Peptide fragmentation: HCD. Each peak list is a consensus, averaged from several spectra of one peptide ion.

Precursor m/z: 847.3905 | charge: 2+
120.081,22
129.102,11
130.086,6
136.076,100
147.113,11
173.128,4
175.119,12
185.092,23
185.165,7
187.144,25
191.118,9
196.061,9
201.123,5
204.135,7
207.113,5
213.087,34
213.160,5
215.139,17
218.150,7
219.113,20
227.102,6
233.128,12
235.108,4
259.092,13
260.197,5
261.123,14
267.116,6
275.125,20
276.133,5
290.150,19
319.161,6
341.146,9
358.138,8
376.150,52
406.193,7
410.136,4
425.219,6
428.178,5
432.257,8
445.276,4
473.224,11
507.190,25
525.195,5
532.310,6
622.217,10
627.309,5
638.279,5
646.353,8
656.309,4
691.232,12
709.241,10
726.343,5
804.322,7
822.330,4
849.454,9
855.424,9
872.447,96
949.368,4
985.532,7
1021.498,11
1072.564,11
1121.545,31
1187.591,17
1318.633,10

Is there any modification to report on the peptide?
No, nothing to report.

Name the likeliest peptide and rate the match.
DPYMDSIPENSNLAK
Match probability: 99%

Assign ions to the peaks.
129.102 y1-H2O+
130.086 y1-NH3+
136.076 Imm-Y
147.113 y1+
185.092 a2+
201.123 y2-NH3+
213.087 b2+
218.150 y2+
227.102 internal-PE
233.128 internal-PY-CO
261.123 internal-PY
341.146 internal-PEN
358.138 b3-H2O+
376.150 b3+
410.136 internal-YMD
428.178 internal-PENS
445.276 y4+
507.190 b4+
532.310 y5+
622.217 b5+
646.353 y6+
691.232 b6-H2O+
804.322 b7-H2O+
822.330 b7+
855.424 y8-NH3+
872.447 y8+
985.532 y9+
1072.564 y10+
1187.591 y11+
1318.633 y12+

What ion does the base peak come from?
m/z 136.076 is due to Imm-Y, that is, the immonium ion of tyrosine.

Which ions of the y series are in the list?
y1, y2, y4, y5, y6, y8, y9, y10, y11 and y12.

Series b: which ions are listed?
b2, b3, b4, b5 and b7.

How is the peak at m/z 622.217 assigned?
You are looking at b5+ at m/z 622.217, which corresponds to the first 5 residues (DPYMD), charge 1+.